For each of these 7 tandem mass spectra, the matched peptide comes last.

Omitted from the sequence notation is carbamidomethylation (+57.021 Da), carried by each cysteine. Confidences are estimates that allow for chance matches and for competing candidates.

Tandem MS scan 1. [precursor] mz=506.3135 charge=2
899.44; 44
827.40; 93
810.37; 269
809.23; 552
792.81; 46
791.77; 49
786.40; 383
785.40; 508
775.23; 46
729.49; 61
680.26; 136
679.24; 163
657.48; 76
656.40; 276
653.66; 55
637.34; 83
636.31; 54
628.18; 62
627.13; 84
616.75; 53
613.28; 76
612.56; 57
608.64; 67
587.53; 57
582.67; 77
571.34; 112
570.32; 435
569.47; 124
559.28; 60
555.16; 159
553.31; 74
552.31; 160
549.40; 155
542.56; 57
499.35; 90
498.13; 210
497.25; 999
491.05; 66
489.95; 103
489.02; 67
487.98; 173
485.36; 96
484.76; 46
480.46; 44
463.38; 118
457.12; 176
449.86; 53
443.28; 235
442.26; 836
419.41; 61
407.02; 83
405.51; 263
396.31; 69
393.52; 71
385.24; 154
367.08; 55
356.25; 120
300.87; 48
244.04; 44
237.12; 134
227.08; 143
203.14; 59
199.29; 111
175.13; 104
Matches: {"ILETIPLGR": "very high, 99%"}
Calculated mass: 1010.6124 Da; Explained intensity: 46%; Precursor neutral mass: 1010.612 Da
Assigned peaks: 175.13 = y1 | 199.29 = a2 | 227.08 = b2 | 356.25 = b3 | 442.26 = y4 | 443.28 = y4 M+1 | 449.86 = y8++ | 457.12 = b4 | 497.25 = parent-H2O++ | 552.31 = b5-H2O | 553.31 = b5-H2O M+1 | 570.32 = b5 | 571.34 = b5 M+1 | 656.40 = y6 | 657.48 = y6 M+1 | 785.40 = y7

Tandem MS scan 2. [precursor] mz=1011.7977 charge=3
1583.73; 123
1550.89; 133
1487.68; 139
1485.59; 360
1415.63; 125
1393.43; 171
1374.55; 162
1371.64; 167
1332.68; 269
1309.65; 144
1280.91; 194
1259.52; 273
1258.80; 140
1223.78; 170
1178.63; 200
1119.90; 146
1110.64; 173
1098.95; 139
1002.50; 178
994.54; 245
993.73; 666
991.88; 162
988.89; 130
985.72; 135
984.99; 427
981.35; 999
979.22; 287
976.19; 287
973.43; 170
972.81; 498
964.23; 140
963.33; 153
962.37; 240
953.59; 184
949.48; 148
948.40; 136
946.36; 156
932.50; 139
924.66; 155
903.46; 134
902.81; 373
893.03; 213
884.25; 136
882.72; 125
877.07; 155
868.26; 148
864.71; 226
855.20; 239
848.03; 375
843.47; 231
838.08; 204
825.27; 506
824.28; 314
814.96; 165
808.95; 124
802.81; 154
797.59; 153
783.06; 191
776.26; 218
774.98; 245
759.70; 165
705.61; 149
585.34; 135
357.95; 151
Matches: {"RETIPEGDEDDEVPELVEGETFEEAAK": "high, 90%"}
Calculated mass: 3032.3622 Da; Explained intensity: 20%; Precursor neutral mass: 3032.371 Da
Assigned peaks: 774.98 = y14++ | 824.28 = y15++ | 946.36 = y17++ | 953.59 = b17-H2O++ | 962.37 = b17++ | 981.35 = y9 | 1119.90 = b20++ | 1374.55 = y25++ | 1485.59 = b13

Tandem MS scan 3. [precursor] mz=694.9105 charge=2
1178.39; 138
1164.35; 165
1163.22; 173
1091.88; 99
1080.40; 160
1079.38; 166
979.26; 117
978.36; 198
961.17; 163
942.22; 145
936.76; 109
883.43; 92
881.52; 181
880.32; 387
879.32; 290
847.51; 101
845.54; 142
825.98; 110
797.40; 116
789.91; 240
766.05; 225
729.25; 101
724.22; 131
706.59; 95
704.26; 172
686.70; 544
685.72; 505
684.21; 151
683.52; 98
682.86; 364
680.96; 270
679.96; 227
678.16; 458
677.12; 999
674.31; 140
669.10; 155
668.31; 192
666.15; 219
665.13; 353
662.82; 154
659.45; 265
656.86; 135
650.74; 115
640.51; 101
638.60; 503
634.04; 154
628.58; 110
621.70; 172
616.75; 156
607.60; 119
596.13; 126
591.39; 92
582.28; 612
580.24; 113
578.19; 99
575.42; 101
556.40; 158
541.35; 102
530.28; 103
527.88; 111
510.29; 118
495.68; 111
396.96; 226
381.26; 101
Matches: {"IPVTVITGFLGSGK": "very high, 99%"}
Calculated mass: 1387.8075 Da; Explained intensity: 23%; Precursor neutral mass: 1387.806 Da
Assigned peaks: 638.60 = y13++ | 665.13 = y7 | 685.72 = parent-H2O++ | 686.70 = parent-NH3++ | 724.22 = b7 | 879.32 = y9 | 978.36 = y10 | 979.26 = y10 M+1 | 1079.38 = y11 | 1178.39 = y12

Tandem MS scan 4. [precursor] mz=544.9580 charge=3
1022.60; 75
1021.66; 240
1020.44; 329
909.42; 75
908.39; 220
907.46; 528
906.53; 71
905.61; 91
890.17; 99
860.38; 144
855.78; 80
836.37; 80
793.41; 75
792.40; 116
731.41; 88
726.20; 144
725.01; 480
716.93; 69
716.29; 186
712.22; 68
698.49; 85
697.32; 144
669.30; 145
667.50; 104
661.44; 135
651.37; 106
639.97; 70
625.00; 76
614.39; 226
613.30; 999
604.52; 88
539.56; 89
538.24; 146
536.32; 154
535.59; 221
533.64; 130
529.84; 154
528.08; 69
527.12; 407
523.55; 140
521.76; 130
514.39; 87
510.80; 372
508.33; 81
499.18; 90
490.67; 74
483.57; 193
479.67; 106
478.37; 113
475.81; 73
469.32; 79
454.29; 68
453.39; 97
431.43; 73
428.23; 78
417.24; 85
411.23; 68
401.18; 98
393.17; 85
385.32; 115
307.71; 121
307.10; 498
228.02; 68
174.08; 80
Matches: {"AILSEYTEIPVQNR": "very high, 99%"}
Calculated mass: 1631.8519 Da; Explained intensity: 42%; Precursor neutral mass: 1631.852 Da
Assigned peaks: 307.10 = y5++ | 385.32 = b4 | 417.24 = y3 | 428.23 = y7++ | 499.18 = y4-NH3 | 510.80 = b9++ | 514.39 = b5 | 613.30 = y5 | 614.39 = y5 M+1 | 625.00 = y10++ | 725.01 = y12++ | 907.46 = b8 | 908.39 = b8 M+1 | 1020.44 = b9

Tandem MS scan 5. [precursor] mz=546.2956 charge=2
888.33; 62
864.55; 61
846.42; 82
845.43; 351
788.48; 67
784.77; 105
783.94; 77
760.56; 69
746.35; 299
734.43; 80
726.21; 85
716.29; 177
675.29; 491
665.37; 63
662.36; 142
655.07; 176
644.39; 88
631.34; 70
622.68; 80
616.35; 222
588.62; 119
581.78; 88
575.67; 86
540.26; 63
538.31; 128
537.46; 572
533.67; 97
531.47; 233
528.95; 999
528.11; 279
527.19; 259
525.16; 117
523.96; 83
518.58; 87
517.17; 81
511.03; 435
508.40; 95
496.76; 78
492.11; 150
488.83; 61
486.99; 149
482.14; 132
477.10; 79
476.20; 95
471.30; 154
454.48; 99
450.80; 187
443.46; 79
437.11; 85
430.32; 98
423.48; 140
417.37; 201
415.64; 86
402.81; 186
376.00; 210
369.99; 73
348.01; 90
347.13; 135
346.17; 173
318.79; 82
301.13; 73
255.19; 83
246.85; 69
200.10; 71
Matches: {"VFVAGAAGNTGK": "very high, 99%"}
Calculated mass: 1090.5771 Da; Explained intensity: 29%; Precursor neutral mass: 1090.577 Da
Assigned peaks: 346.17 = b3 | 417.37 = b4 | 476.20 = y5 | 496.76 = y11++ | 527.19 = b6-H2O | 537.46 = parent-H2O++ | 616.35 = b7 | 675.29 = y8 | 746.35 = y9 | 845.43 = y10 | 846.42 = y10 M+1 | 888.33 = b10

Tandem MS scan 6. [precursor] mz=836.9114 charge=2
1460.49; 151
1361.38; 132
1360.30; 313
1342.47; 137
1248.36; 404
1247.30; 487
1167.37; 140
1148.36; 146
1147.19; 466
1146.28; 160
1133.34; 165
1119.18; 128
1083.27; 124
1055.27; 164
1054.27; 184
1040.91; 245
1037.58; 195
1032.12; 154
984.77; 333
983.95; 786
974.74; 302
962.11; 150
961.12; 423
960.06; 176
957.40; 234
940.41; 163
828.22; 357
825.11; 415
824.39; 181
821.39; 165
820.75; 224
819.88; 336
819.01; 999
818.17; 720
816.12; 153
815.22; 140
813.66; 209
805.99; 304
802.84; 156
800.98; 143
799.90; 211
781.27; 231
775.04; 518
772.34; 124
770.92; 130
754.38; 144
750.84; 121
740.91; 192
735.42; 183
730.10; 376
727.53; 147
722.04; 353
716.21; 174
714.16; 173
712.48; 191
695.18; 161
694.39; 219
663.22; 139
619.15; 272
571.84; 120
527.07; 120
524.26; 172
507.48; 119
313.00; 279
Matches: {"NVVLTNAENVEEADR": "very high, 99%"}
Calculated mass: 1671.8064 Da; Explained intensity: 24%; Precursor neutral mass: 1671.808 Da
Assigned peaks: 313.00 = b3 | 527.07 = b5 | 619.15 = y5 | 730.10 = y13++ | 815.22 = y7-NH3 | 961.12 = y8 | 962.11 = y8 M+1 | 1032.12 = y9 | 1054.27 = b10 | 1146.28 = y10 | 1247.30 = y11 | 1248.36 = y11 M+1 | 1342.47 = y12-H2O | 1360.30 = y12 | 1361.38 = y12 M+1

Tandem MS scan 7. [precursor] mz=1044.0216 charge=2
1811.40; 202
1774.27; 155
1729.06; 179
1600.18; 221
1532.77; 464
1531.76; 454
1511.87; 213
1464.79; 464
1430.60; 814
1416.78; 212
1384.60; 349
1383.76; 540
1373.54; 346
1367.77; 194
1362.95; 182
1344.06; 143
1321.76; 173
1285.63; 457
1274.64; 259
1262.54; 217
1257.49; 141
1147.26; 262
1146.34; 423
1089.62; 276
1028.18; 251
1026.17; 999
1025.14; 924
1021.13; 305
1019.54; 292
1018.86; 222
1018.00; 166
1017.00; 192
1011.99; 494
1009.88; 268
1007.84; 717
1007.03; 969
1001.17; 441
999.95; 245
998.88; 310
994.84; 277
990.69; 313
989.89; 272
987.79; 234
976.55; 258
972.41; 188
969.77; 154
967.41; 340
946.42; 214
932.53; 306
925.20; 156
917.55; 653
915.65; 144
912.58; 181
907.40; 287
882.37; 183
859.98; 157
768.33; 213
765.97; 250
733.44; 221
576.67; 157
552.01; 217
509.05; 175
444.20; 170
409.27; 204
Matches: {"AGISNLTGVQGATNVQGEDQK": "very high, 99%"}
Calculated mass: 2086.0291 Da; Explained intensity: 25%; Precursor neutral mass: 2086.029 Da
Assigned peaks: 917.55 = y8 | 1089.62 = y10 | 1146.34 = y11 | 1147.26 = y11 M+1 | 1274.64 = y12 | 1373.54 = y13 | 1383.76 = b15 | 1384.60 = b15 M+1 | 1430.60 = y14 | 1511.87 = b16 | 1531.76 = y15 | 1532.77 = y15 M+1

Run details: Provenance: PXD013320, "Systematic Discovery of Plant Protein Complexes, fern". Organism: Ceratopteris richardii. Digestion protease: trypsin. Instrument: Orbitrap Fusion. Fragment tolerance: 0.5 m/z.